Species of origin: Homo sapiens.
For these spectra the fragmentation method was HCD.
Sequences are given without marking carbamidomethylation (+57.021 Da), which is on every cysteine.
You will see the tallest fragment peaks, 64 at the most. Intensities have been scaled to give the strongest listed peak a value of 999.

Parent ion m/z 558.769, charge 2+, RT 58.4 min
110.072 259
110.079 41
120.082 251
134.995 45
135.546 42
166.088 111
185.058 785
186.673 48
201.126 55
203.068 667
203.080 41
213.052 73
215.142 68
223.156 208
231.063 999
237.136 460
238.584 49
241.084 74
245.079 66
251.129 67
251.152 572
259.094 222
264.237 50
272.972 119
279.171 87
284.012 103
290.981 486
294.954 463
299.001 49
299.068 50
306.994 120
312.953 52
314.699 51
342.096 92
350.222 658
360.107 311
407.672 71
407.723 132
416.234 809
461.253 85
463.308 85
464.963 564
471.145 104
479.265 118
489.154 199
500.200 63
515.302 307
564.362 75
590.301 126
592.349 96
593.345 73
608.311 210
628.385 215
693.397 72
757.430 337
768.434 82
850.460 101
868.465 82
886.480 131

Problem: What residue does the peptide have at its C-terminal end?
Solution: F, phenylalanine.

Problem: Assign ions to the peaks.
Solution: 110.07 is imm. H | 120.08 is imm. F | 166.09 is y1 | 203.07 is a2 | 213.05 is b2-H2O | 223.16 is int HI-CO | 231.06 is b2 | 237.14 is int VH | 241.08 is int EE-H2O | 245.08 is int DE | 251.15 is int HI | 259.09 is int EE | 279.17 is y2 | 314.70 is y5²⁺ | 342.10 is b3-H2O | 350.22 is int LVH | 360.11 is b3 | 416.23 is y3 | 463.31 is int LVHI | 471.15 is b4-H2O | 479.27 is int ELVH | 489.15 is b4 | 515.30 is y4 | 628.39 is y5 | 757.43 is y6 | 868.47 is y7-H2O | 886.48 is y7

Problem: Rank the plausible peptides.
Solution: DDEELVHIF (99%)